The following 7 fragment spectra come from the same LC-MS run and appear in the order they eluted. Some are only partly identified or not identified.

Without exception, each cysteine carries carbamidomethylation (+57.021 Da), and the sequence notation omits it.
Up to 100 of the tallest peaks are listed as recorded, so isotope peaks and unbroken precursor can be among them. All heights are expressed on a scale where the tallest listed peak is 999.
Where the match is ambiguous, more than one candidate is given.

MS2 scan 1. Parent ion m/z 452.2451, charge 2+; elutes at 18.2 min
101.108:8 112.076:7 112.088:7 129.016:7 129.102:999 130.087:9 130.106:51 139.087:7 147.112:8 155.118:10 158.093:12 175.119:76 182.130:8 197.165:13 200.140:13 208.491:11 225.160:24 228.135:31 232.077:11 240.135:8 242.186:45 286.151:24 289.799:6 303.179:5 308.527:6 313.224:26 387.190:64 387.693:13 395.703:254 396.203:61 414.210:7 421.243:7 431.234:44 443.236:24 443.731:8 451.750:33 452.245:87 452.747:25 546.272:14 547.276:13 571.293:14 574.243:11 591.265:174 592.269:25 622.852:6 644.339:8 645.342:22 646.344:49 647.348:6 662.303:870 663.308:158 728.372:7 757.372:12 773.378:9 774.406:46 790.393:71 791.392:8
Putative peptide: LKACQQR
Est. probability: 99%
Runners-up: none found
Molecular formula: C36H66N14O11S
Explained intensity: 60%
Measured neutral mass: 902.476 Da
Peak identities: y1 at 175.119; y2 at 303.179; y3 at 431.234; y4 at 591.265; y5 at 662.303; y6 at 790.393; y6^2+ at 395.703; b2 at 242.186; b3 at 313.224; y1-NH3 at 158.093; y2-NH3 at 286.151; y3-NH3 at 414.210; y4-NH3 at 574.243; y6-NH3 at 773.378; y6-NH3^2+ at 387.190; b2-NH3 at 225.160; precursor-H2O^2+ at 443.236; precursor-NH3^2+ at 443.731; precursor^2+ at 452.245; int(KA) at 200.140; imm. K at 101.108; imm. R-NH3 at 112.088; y6-NH3^2+ iso1 at 387.693; y6^2+ iso1 at 396.203; precursor^2+ iso1 at 452.747; y4 iso1 at 592.269; y5 iso1 at 663.308; y6 iso1 at 791.392

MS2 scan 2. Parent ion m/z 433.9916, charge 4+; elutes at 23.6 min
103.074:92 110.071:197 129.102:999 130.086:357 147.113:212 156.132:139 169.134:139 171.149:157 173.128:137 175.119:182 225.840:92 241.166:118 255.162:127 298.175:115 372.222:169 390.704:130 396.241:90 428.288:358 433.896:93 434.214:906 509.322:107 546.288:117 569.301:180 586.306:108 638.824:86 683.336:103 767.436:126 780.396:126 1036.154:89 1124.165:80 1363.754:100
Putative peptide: KRLQVEQAPHSSPGAK
Est. probability: 90%
Runners-up: none found
Molecular formula: C74H125N25O23
Explained intensity: 59%
Measured neutral mass: 1731.937 Da
Peak identities: y1 at 147.113; y4 at 372.222; y6 at 546.288; y7 at 683.336; y8 at 780.396; y8^2+ at 390.704; y1-H2O at 129.102; y1-NH3 at 130.086; b4-NH3 at 509.322; b4-NH3^2+ at 255.162; int(QAPH) at 434.214; imm. H at 110.071

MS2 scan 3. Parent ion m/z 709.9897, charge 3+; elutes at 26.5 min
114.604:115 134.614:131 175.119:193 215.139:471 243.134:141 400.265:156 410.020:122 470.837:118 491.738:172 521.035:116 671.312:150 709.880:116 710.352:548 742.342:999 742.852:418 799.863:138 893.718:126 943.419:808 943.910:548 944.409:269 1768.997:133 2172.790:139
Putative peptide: LESGGSNPTTSDSYGDRASAR
Est. probability: 60%
Runners-up: anything else (confidence 40%)
Measured neutral mass: 2126.947 Da
Peak identities: y1 at 175.119; y9^2+ at 491.738; y19^2+ at 943.419; b2 at 243.134; b8 at 742.342; a2 at 215.139

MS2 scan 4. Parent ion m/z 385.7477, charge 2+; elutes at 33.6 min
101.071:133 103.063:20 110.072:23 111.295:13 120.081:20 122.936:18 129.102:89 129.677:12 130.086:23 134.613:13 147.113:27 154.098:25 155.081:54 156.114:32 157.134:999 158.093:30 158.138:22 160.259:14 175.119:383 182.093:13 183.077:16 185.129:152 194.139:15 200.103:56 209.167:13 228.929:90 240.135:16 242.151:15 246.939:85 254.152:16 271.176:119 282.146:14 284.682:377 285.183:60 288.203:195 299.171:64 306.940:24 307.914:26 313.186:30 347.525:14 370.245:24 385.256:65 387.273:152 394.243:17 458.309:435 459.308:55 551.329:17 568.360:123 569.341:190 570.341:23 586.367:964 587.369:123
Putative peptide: AIQAVLR
Est. probability: 85%
Runners-up: anything else (confidence 15%)
Molecular formula: C34H63N11O9
Explained intensity: 72%
Measured neutral mass: 769.481 Da
Peak identities: y1 at 175.119; y2 at 288.203; y4 at 458.309; y5 at 586.367; b2 at 185.129; b3 at 313.186; y1-NH3 at 158.093; y2-NH3 at 271.176; y3-NH3 at 370.245; y5-NH3 at 569.341; a2 at 157.134; int(QA) at 200.103; int(IQ) at 242.151; int(QAV) at 299.171; imm. Q at 101.071; a2 iso1 at 158.138; y4 iso1 at 459.308; y5-NH3 iso1 at 570.341; y5 iso1 at 587.369

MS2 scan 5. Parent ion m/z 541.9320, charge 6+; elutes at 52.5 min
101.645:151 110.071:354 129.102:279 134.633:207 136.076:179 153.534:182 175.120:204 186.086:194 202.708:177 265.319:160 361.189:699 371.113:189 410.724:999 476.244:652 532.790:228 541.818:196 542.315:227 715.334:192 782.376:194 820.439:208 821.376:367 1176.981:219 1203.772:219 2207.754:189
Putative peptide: NRHEIAVMLLEGGANPDAKDHYEATAMHR
Est. probability: 90%
Runners-up: none found
Molecular formula: C137H216N44O44S2
Explained intensity: 62%
Measured neutral mass: 3245.548 Da
Peak identities: y1 at 175.120; y12^2+ at 715.334; y14^2+ at 821.376; b6^2+ at 361.189; b7 at 820.439; b7^2+ at 410.724; b8^2+ at 476.244; b9^2+ at 532.790; int(AN) at 186.086; imm. H at 110.071; imm. Y at 136.076

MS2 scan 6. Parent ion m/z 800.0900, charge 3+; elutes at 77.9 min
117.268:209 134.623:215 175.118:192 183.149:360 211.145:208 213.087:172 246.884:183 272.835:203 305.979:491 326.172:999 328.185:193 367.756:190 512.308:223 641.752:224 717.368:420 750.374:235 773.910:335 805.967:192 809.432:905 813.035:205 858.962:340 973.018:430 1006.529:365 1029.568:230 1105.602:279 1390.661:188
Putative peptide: AGDPLDLVALAEQVQKADEFIR
Est. probability: 90%
Runners-up: none found
Molecular formula: C106H172N28O35
Explained intensity: 69%
Measured neutral mass: 2397.248 Da
Peak identities: y1 at 175.118; y6 at 750.374; y8 at 1006.529; y9 at 1105.602; y12^2+ at 717.368; y13^2+ at 773.910; y14^2+ at 809.432; y15^2+ at 858.962; y17^2+ at 973.018; y18^2+ at 1029.568; int(PL-CO) at 183.149; int(PL) at 211.145; int(DP) at 213.087; int(DPL) at 326.172; int(DLV) at 328.185

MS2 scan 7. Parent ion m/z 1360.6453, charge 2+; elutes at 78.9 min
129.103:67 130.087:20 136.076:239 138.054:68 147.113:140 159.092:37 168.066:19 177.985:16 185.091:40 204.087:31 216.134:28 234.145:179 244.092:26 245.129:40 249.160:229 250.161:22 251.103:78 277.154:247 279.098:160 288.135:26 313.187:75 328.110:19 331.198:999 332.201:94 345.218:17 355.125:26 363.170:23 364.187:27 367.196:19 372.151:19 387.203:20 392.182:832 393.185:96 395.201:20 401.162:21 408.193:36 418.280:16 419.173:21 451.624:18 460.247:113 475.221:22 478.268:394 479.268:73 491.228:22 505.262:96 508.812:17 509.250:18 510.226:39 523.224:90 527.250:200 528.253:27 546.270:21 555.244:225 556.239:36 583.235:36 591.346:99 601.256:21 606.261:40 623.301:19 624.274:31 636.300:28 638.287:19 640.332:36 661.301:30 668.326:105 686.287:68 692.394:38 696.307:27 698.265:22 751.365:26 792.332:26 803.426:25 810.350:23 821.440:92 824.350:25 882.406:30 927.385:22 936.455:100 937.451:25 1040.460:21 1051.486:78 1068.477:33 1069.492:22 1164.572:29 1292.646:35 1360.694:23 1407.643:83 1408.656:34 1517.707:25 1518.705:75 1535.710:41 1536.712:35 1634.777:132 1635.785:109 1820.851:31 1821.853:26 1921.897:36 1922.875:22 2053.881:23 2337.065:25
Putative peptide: YIDYLMTWVQDQLDDETLFPSK
Est. probability: 99%
Runners-up: none found
Molecular formula: C125H182N26O40S
Explained intensity: 86%
Measured neutral mass: 2719.276 Da
Peak identities: y1 at 147.113; y2 at 234.145; y3 at 331.198; y4 at 478.268; y5 at 591.346; y6 at 692.394; y7 at 821.440; y8 at 936.455; y9 at 1051.486; y10 at 1164.572; y11 at 1292.646; y12 at 1407.643; y13 at 1535.710; y14 at 1634.777; y15 at 1820.851; y16 at 1921.897; b2 at 277.154; b3 at 392.182; b4 at 555.244; b5 at 668.326; y1-H2O at 129.103; y1-NH3 at 130.087; y2-H2O at 216.134; y3-H2O at 313.187; y4-H2O at 460.247; y7-H2O at 803.426; y13-H2O at 1517.707; y13-NH3 at 1518.705; b7-H2O at 882.406; b8-H2O at 1068.477; a2 at 249.160; a3 at 364.187; a4 at 527.250; a5 at 640.332; int(PS) at 185.091; int(QD) at 244.092; int(LM) at 245.129; int(DY-CO) at 251.103; int(DY) at 279.098; int(TW) at 288.135; int(QDQ) at 372.151; int(TWV) at 387.203; int(MTW-H2O) at 401.162; int(YLM) at 408.193; int(MTW) at 419.173; int(IDYL) at 505.262; int(DYLM) at 523.224; imm. Y at 136.076; imm. W at 159.092; a2 iso1 at 250.161; y3 iso1 at 332.201; b3 iso1 at 393.185; y4 iso1 at 479.268; a4 iso1 at 528.253; y8 iso1 at 937.451; y12 iso1 at 1408.656; y13 iso1 at 1536.712; y14 iso1 at 1635.785; y15 iso1 at 1821.853

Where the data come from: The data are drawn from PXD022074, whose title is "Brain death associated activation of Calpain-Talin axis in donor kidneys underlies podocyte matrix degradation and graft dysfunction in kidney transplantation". Origin (species): Homo sapiens. Sample conditions: run type: fraction series; material: kidney cortex biopsy, pooled; fraction: gel slice 20. Proteins were digested with trypsin. The spectra were recorded on Q Exactive HF.